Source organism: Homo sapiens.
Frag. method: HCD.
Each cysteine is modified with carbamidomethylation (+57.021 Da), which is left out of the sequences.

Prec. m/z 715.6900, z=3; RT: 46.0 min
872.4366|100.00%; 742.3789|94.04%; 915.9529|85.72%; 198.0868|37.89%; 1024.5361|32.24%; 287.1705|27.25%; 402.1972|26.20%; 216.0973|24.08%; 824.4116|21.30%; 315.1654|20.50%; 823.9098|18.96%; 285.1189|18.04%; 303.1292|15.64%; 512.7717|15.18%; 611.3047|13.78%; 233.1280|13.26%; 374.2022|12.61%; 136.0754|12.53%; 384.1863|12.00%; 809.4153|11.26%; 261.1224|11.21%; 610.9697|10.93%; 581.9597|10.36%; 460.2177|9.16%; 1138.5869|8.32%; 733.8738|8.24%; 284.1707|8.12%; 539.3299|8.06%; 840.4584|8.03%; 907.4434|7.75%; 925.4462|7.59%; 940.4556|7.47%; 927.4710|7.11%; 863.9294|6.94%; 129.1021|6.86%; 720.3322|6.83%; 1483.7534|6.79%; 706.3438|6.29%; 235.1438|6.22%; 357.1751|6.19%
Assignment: GSAVSPYPTFNPSSDVAALHK, confident
Elemental formula: C96H145N25O31; Calculated mass: 2144.0538 Da; Error: -2.6 ppm; Order not shown by the fragments: G1-A3, P8-F10, P12-S13, S14-V16, A17-L19, H20-K21
Ion assignments: 284.1707 y2, 539.3299 y5, 840.4584 y8, 1024.5361 y10, 512.7717 y10(2+), 1138.5869 y11, 1483.7534 y14, 742.3789 y14(2+), 823.9098 y15(2+), 872.4366 y16(2+), 915.9529 y17(2+), 216.0973 b3, 315.1654 b4, 402.1972 b5, 129.1021 y1-H2O, 863.9294 y16-NH3(2+), 907.4434 y17-NH3(2+), 198.0868 b3-H2O, 384.1863 b5-H2O, 287.1705 a4, 374.2022 a5, 233.1280 int PY-CO, 261.1224 int PY, 357.1751 int DVAA, 460.2177 int PTFN, 720.3322 int PYPTFN, 136.0754 imm(Y), 824.4116 y15(2+) iso1